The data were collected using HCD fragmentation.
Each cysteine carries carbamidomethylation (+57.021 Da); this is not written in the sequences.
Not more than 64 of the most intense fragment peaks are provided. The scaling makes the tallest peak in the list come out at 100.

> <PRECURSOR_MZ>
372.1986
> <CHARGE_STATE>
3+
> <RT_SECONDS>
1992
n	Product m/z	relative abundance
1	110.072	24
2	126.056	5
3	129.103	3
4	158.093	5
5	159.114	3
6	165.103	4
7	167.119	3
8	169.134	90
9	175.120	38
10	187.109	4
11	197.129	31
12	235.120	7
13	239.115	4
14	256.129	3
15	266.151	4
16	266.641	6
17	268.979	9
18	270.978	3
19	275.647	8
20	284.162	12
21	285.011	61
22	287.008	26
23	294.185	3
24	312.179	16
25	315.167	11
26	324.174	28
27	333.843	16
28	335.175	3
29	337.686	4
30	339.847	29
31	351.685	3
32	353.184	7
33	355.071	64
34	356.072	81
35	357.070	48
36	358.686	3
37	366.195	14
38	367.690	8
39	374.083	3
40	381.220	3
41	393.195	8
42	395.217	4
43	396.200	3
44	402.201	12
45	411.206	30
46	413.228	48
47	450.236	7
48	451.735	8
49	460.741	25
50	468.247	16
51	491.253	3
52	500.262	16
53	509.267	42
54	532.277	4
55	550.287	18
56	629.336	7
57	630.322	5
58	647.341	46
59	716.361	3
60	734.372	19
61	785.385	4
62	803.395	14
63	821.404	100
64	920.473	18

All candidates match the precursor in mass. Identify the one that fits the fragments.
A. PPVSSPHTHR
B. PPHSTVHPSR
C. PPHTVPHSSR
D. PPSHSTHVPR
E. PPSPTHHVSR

The answer is A, PPVSSPHTHR. Looking at matched b and y ions, we get 17 for A, 4 for B, 5 for C, 4 for D and 4 for E.

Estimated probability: 0.99
Marked peaks: 175.120: y1 +R, 312.179: y2 +H, 413.228: y3 +T, 550.287: y4 +H, 275.647: y4^2, 647.341: y5 +P, 324.174: y5^2, 734.372: y6 +S, 367.690: y6^2, 821.404: y7 +S, 411.206: y7^2, 920.473: y8 +V, 460.741: y8^2, 509.267: y9^2 +P, 339.847: y9^3, 294.185: b3 +PPV, 468.247: b5 +SS, 351.685: b7^2 +PH, 158.093: y1-17, 395.217: y3-18, 396.200: y3-17, 532.277: y4-18, 266.641: y4-18^2, 629.336: y5-18, 315.167: y5-18^2, 716.361: y6-18, 358.686: y6-18^2, 451.735: y8-18^2, 500.262: y9-18^2, 450.236: b5-18, 167.119: a2, 366.195: parent-18^3, 159.114: VS-28 internal, 169.134: PV-28 internal, 187.109: VS internal, 197.129: PV internal, 235.120: PH internal, 239.115: HT internal, 266.151: PVS-18 internal, 284.162: PVS internal, 110.072: imm H